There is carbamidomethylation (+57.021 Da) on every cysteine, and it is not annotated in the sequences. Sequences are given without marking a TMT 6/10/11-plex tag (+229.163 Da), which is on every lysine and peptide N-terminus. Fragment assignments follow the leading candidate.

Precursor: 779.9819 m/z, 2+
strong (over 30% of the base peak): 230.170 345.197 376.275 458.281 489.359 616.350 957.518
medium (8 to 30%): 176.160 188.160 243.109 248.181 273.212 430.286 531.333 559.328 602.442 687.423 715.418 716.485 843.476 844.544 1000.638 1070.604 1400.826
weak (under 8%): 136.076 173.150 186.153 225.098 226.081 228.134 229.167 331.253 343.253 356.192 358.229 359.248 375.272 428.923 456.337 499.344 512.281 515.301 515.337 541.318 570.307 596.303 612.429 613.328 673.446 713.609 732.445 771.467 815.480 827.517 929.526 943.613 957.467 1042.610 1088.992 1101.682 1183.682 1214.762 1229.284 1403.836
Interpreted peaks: 228.134 is int(VQ) | 230.170 is cleaved tag | 243.109 is int(QN) | 345.197 is b1 | 356.192 is int(QNL) | 359.248 is y1-NH3 | 376.275 is y1 | 430.286 is a2 | 458.281 is b2 | 489.359 is y2 | 531.333 is a3 | 541.318 is b3-H2O | 559.328 is b3 | 602.442 is y3 | 616.350 is b4 | 687.423 is a5 | 715.418 is b5 | 716.485 is y4 | 771.467 is precursor-NH3++ | 815.480 is a6 | 827.517 is y5-NH3 | 843.476 is b6 | 844.544 is y5 | 929.526 is a7 | 943.613 is y6 | 957.518 is b7 | 1000.638 is y7 | 1042.610 is a8 | 1070.604 is b8 | 1101.682 is y8 | 1183.682 is b9 | 1214.762 is y9
Top hit: DLTGVQNLIK
Conf.: 75%
Could also be: anything else (25%)

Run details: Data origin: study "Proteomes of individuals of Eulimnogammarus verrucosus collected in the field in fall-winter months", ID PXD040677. Conditions of this sample: organism: Eulimnogammarus verrucosus; material: whole body; setting: lake littoral, field collected. The proteins underwent trypsin digestion. The spectra were recorded on Q Exactive HF. Multiply charged fragments may be listed at their singly charged m/z, since the data were charge-deconvoluted.